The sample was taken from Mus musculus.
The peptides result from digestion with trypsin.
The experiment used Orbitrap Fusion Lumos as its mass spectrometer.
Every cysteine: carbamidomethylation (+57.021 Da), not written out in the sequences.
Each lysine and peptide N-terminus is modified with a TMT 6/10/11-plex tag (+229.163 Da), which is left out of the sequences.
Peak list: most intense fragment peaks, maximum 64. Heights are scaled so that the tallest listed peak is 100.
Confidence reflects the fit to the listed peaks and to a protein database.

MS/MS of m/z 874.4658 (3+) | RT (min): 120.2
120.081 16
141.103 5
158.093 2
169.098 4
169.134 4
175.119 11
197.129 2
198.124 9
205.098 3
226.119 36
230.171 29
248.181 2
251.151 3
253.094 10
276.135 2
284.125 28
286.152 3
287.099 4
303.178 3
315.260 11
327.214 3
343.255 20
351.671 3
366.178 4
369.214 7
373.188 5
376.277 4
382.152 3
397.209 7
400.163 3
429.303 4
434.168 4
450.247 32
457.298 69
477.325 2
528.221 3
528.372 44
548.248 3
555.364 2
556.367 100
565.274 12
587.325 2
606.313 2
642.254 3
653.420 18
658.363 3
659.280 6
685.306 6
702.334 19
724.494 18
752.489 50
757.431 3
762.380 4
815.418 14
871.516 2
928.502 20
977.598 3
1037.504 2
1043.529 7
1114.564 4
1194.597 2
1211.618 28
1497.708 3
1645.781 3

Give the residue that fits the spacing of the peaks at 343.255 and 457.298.
A gap of 114.043 fits asparagine (N), residue mass 114.043.

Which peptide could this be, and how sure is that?
INVPVPQFGGGDPADIIHDFQR, firm

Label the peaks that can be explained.
y1 = 175.119 | y2 = 303.178 | y3 = 450.247 | y4 = 565.274 | y5 = 702.334 | y5++ = 351.671 | y6 = 815.418 | y7 = 928.502 | y8 = 1043.529 | y9 = 1114.564 | y10 = 1211.618 | y10++ = 606.313 | y14 = 1497.708 | b1 = 343.255 | b2 = 457.298 | b3 = 556.367 | b4 = 653.420 | b5 = 752.489 | b7 = 977.598 | y1-NH3 = 158.093 | y2-NH3 = 286.152 | y4-NH3 = 548.248 | y5-NH3 = 685.306 | y10-NH3 = 1194.597 | a1 = 315.260 | a2 = 429.303 | a3 = 528.372 | a5 = 724.494 | PA-CO internal = 141.103 | PA internal = 169.098 | VP-CO internal = 169.134 | VP internal = 197.129 | PQ-CO internal = 198.124 | FG internal = 205.098 | PQ internal = 226.119 | IH internal = 251.151 | HD internal = 253.094 | QF internal = 276.135 | DPA internal = 284.125 | GGGD internal = 287.099 | IHD internal = 366.178 | PQF internal = 373.188 | PADI internal = 397.209 | HDF internal = 400.163 | HDFQ internal = 528.221 | Imm-F = 120.081 | cleaved tag = 230.171

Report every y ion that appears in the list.
y1, y2, y3, y4, y5, y6, y7, y8, y9, y10 and y14.

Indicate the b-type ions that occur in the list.
b1, b2, b3, b4, b5 and b7.

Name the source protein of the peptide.
Integral membrane protein 2C (Itm2c, Q91VK4), residues 131 to 152.